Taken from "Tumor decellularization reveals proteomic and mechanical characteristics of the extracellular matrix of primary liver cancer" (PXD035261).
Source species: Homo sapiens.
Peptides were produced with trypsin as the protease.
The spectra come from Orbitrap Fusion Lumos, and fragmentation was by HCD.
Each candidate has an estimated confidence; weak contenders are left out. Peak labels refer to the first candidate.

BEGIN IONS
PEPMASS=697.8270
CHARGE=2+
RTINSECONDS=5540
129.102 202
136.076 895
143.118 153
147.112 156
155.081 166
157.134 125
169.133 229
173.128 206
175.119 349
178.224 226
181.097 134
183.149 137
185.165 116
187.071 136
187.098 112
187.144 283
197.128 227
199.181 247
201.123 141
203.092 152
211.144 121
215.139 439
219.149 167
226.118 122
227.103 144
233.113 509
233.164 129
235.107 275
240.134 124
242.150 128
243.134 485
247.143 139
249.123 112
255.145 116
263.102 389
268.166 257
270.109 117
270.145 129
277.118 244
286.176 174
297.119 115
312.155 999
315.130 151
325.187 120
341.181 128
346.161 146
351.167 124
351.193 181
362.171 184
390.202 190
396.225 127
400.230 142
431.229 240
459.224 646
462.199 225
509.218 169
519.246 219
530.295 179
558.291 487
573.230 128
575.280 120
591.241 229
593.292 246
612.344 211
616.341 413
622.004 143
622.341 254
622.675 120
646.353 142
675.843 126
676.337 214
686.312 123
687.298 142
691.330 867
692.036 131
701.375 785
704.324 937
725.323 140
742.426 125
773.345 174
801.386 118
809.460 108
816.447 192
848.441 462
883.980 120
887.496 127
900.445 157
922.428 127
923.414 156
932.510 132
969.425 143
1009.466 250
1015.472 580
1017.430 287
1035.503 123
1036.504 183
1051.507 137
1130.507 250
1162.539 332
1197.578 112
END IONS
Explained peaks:
312.155: int. PVD
704.324: b6
691.330: y6
459.224: int. PVDF
1015.472: b9
233.113: y2
558.291: int. PVDFV
243.134: b2
215.139: a2
1162.539: b10
462.199: int. FEGQ
519.246: b4
390.202: b3
362.171: y3-H2O
900.445: b8
315.130: int. EGQ
687.298: b6-NH3
686.312: b6-H2O
325.187: int. QPV
297.119: int. EGQ-H2O
Call: IEFEGQPVDFVD, 0.99
Modified residues: none | Elemental formula: C64H91N13O22 | Monoisotopic mass: 1393.6402 Da | Mass error: -0.5 ppm | Share of listed intensity explained: 34% | Backbone bonds with an ion: 7 of 11 | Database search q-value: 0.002 | Protein's organism: Homo sapiens | Neutral mass: 1393.639 Da